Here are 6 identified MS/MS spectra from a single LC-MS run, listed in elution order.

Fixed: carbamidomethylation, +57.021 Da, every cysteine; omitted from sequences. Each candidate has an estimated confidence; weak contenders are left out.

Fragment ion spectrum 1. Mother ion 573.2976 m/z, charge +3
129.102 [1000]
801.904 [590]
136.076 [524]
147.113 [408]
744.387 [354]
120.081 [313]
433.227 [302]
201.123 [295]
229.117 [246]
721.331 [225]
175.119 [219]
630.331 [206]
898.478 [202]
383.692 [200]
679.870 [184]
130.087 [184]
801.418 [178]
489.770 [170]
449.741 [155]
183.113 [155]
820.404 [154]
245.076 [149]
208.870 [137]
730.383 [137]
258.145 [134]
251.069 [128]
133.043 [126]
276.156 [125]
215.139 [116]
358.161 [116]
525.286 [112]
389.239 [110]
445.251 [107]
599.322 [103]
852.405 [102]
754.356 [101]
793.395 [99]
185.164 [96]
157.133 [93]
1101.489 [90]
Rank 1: HVGPNTDVPAGDIGVGGR (90%)
Formula: C72H116N24O25; Precursor error: +9.7 ppm; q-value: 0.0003
Peak annotations:
| m/z | ion |
|---|---|
| 175.12 | y1 |
| 445.25 | y5 |
| 730.38 | y8 |
| 801.42 | y9 |
| 898.48 | y10 |
| 449.74 | y10^2+ |
| 721.33 | b7 |
| 820.40 | b8 |

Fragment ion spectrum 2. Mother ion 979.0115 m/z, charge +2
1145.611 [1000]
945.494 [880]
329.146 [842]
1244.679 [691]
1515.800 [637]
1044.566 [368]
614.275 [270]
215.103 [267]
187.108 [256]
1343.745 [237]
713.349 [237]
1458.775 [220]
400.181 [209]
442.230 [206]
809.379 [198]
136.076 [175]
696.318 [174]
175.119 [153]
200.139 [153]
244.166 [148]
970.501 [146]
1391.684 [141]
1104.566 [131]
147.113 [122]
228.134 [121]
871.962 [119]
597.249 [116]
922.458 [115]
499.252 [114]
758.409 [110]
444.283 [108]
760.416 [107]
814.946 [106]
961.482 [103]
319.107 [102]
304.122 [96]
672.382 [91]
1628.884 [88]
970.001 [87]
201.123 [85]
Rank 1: DVNLGDVVTVGQCRPLSK (99%)
Formula: C82H141N25O28S; Precursor error: -0.7 ppm; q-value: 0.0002
Peak annotations:
| m/z | ion |
|---|---|
| 147.11 | y1 |
| 444.28 | y4 |
| 760.42 | y6 |
| 945.49 | y8 |
| 1044.57 | y9 |
| 1145.61 | y10 |
| 1244.68 | y11 |
| 1343.75 | y12 |
| 672.38 | y12^2+ |
| 1458.78 | y13 |
| 1515.80 | y14 |
| 758.41 | y14^2+ |
| 1628.88 | y15 |
| 814.95 | y15^2+ |
| 871.96 | y16^2+ |
| 215.10 | b2 |
| 329.15 | b3 |
| 442.23 | b4 |
| 499.25 | b5 |
| 614.28 | b6 |
| 713.35 | b7 |
| 597.25 | b6-17 |
| 696.32 | b7-17 |
| 187.11 | a2 |
| 970.00 | precursor-18^2+ |
| 970.50 | precursor-17^2+ |
| 200.14 | NL-28 internal |
| 201.12 | VT internal |
| 228.13 | NL internal |
| 400.18 | NLGD internal |

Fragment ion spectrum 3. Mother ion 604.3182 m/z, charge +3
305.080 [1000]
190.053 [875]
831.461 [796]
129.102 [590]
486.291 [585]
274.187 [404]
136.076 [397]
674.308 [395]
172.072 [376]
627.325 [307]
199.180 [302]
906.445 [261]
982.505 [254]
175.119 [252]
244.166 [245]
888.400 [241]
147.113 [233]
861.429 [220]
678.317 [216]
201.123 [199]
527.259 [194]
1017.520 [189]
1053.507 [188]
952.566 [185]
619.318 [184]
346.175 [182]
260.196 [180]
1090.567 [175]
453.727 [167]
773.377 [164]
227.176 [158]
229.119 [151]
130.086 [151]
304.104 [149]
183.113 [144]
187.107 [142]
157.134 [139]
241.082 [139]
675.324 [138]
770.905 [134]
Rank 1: GNVGFVFTKEELTDVR (90%)
Formula: C81H127N21O26; Precursor error: +3.7 ppm; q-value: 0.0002
Peak annotations:
| m/z | ion |
|---|---|
| 175.12 | y1 |
| 274.19 | y2 |
| 861.43 | y7 |
| 1090.57 | y9 |
| 619.32 | y10^2+ |
| 770.91 | y13^2+ |
| 172.07 | b2 |

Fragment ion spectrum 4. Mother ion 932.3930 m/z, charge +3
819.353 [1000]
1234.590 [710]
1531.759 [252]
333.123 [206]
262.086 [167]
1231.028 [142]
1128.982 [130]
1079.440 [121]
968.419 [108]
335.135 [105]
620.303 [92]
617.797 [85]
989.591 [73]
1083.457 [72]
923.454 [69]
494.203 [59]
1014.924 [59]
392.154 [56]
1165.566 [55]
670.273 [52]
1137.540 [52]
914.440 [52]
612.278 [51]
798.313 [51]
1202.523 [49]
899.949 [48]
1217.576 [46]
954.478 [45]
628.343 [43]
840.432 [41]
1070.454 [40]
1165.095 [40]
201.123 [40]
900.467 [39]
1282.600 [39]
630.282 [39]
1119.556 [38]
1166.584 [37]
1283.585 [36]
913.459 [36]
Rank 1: NGYGFVEFEDPRDADDAVYECNGR (90%)
Formula: C119H167N33O44S; Precursor error: +0.2 ppm; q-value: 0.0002
Peak annotations:
| m/z | ion |
|---|---|
| 798.31 | y6 |
| 968.42 | y8 |
| 1083.46 | y9 |
| 819.35 | y14^2+ |
| 1014.92 | y17^2+ |
| 1079.44 | y18^2+ |
| 1128.98 | y19^2+ |
| 1202.52 | y20^2+ |
| 1231.03 | y21^2+ |
| 335.14 | b3 |
| 392.15 | b4 |
| 1070.45 | y18-18^2+ |
Probable co-eluting peptide: M(ox)NAPSIPPENFTCLTR/2 at m/z 932.45, with b2 262.09, b3 333.12, y9 1137.54, y10 1234.59, y13 1531.76

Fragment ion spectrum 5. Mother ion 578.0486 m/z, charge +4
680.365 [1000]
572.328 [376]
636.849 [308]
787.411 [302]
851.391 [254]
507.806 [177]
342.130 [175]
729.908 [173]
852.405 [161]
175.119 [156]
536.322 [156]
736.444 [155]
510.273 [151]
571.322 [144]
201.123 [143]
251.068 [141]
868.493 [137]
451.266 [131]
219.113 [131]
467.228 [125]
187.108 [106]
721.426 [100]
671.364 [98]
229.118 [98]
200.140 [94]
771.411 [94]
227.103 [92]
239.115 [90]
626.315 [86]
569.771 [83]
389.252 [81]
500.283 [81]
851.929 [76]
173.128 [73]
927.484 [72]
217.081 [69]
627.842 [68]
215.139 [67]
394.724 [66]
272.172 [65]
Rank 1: AKFYPEDVSEELIQEVTRR (99%)
Formula: C102H161N27O34; Precursor error: -2.0 ppm; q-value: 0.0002
Peak annotations:
| m/z | ion |
|---|---|
| 175.12 | y1 |
| 394.72 | y6^2+ |
| 451.27 | y7^2+ |
| 507.81 | y8^2+ |
| 572.33 | y9^2+ |
| 636.85 | y10^2+ |
| 680.37 | y11^2+ |
| 729.91 | y12^2+ |
| 787.41 | y13^2+ |
| 851.93 | y14^2+ |
| 200.14 | b2 |
| 510.27 | b4 |
| 851.39 | b7 |
| 771.41 | y6-17 |
| 627.84 | y10-18^2+ |
| 671.36 | y11-18^2+ |
| 467.23 | b8-17^2+ |
| 173.13 | VT-28 internal |
| 187.11 | VS internal |
| 201.12 | VT internal |
| 217.08 | SE internal |
| 227.10 | PE internal |
| 229.12 | EV internal |
| 342.13 | PED internal |

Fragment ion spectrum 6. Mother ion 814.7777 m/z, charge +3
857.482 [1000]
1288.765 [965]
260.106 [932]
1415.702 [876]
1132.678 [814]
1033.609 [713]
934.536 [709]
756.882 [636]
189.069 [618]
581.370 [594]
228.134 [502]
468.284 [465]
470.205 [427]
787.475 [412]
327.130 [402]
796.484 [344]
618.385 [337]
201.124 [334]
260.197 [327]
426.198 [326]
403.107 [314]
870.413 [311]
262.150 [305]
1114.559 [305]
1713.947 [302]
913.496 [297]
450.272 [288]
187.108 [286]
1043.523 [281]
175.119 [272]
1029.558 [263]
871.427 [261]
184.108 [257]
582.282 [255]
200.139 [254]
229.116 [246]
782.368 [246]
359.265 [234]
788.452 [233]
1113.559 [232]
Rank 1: GMALNLEPDNVGVVVFGNDKLIK (90%)
Formula: C109H180N28O33S; Precursor error: +5.1 ppm; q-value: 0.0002
Peak annotations:
| m/z | ion |
|---|---|
| 260.20 | y2 |
| 787.48 | y7 |
| 934.54 | y8 |
| 1033.61 | y9 |
| 1132.68 | y10 |
| 1288.77 | y12 |
| 1713.95 | y16 |
| 857.48 | y16^2+ |
| 189.07 | b2 |
| 260.11 | b3 |
| 913.50 | y17-17^2+ |
| 470.21 | b5-17 |
| 200.14 | LN-28 internal |
| 228.13 | LN internal |
| 327.13 | PDN internal |
| 426.20 | PDNV internal |

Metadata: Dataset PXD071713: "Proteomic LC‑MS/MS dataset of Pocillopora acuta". In terms of species, the sample is from Pocillopora acuta. Sample conditions: material: whole larvae (pool of 10); time: planula larva. Protease: trypsin. Spectra were acquired by HCD fragmentation; the instrument was Q Exactive HF.